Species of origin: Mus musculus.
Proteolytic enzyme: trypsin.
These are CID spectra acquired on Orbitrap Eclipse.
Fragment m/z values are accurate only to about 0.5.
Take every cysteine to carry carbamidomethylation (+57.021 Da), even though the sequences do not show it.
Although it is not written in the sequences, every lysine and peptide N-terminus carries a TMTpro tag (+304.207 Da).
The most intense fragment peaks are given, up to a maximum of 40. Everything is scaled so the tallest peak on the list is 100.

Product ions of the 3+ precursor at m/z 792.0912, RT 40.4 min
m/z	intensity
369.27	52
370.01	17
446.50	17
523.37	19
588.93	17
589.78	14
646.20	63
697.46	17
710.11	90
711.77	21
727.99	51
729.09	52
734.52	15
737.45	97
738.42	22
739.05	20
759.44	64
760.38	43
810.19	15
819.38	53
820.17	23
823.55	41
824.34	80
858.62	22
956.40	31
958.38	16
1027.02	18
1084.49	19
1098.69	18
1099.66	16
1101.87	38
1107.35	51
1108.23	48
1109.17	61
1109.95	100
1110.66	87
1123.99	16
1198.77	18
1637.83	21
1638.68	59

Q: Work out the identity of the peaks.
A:
mz,ion
369.27,b(1)^2
446.50,b(3)^2
523.37,b(5)^2
588.93,b(6)^2
646.20,b(7)^2
710.11,b(9)^2
737.45,b(1)
738.42,b(1) isotope
759.44,b(10)^2
819.38,y(16)^2
824.34,b(11)^2
956.40,y(8)
1084.49,y(10)
1637.83,y(16)

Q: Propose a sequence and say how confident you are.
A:
  KPGPGMNGAVEPCAQPR - very high

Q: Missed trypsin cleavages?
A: Zero missed sites.

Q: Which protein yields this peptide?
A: Na(+)/H(+) exchange regulatory cofactor NHE-RF3 (Pdzk1, Q9JIL4), residues 118 to 134.

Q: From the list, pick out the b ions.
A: b1, b3, b5, b6, b7, b9, b10 and b11.